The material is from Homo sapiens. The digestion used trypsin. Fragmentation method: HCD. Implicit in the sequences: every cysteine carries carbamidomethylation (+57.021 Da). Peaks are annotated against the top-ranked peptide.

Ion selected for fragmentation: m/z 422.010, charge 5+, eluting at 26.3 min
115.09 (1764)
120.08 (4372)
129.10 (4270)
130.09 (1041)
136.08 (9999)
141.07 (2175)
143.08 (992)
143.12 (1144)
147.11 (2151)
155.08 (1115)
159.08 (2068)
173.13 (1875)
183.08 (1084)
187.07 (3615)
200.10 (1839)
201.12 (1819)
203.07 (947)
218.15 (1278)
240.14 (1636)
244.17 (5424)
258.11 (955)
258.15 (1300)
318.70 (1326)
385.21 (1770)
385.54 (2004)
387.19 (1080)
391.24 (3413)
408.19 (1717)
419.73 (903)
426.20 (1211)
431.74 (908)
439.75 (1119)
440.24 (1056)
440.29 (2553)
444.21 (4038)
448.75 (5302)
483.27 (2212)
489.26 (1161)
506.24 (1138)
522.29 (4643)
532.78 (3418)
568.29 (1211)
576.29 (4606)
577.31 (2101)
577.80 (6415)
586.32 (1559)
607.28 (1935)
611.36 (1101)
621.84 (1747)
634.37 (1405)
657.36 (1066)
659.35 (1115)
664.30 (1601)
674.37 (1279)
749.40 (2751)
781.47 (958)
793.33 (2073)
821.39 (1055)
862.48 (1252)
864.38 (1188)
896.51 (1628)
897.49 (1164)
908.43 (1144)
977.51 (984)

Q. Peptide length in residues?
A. The peptide has 19 residues.

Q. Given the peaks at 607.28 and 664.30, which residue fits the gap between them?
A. The gap amounts to 57.02; the matching residue is glycine (G) at residue mass 57.02.

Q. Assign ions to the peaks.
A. {"y1 +K": 147.11, "y2 +A": 218.15, "y4 +HQ": 483.27, "y5 +K": 611.36, "y7 +GL": 781.47, "y7(2+)": 391.24, "y8 +D": 896.51, "y8(2+)": 448.75, "y9(2+) +F": 522.29, "y10(2+) +Q": 586.32, "y11(2+) +A": 621.84, "y12(2+) +A": 657.36, "b2 +KE": 258.15, "b3 +E": 387.19, "b4 +G": 444.21, "b5 +Y": 607.28, "b6 +G": 664.30, "b7 +E": 793.33, "b8 +A": 864.38, "y1-H2O": 129.10, "y1-NH3": 130.09, "y2-NH3": 201.12, "y8-H2O(2+)": 439.75, "y8-NH3(2+)": 440.24, "y10-H2O(2+)": 577.31, "y10-NH3(2+)": 577.80, "b2-H2O": 240.14, "b4-H2O": 426.20, "int AA-CO": 115.09, "int AA": 143.08, "int EG-CO": 159.08, "int EG": 187.07, "int AQ": 200.10, "int GEA": 258.11, "imm F": 120.08, "imm Y": 136.08}

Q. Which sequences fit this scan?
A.
* KEEGYGEAAQFDGLKHQAK [0.90]

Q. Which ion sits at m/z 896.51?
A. The ion y8 accounts for m/z 896.51: the last 8 residues (DGLKHQAK), charge 1+.

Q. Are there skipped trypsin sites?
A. Yes: after K1 and K15 (2 in all).

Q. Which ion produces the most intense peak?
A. At m/z 136.08: imm Y, corresponding to the immonium ion of tyrosine.